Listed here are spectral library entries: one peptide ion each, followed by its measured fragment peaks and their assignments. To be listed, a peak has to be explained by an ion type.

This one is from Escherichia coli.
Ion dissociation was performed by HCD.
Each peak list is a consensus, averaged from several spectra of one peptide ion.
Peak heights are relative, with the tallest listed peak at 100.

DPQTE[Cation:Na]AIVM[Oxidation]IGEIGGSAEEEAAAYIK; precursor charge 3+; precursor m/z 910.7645
m=101.071;h=90 imm(Q)
m=102.055;h=30 imm(E)
m=129.102;h=67 y1-H2O
m=130.086;h=47 y1-NH3
m=136.076;h=86 imm(Y)
m=147.113;h=98 y1
m=185.092;h=100 a2
m=195.076;h=27 b2-H2O
m=213.087;h=65 b2
m=260.197;h=55 y2
m=323.136;h=23 b3-H2O
m=327.167;h=18 int. PQT
m=341.146;h=49 b3
m=423.262;h=40 y3
m=424.183;h=23 b4-H2O
m=442.194;h=23 b4
m=494.299;h=30 y4
m=565.335;h=24 y5
m=636.372;h=23 y6
m=765.419;h=20 y7
m=876.417;h=19 b8
m=1295.621;h=28 y13
ID confidence: 99%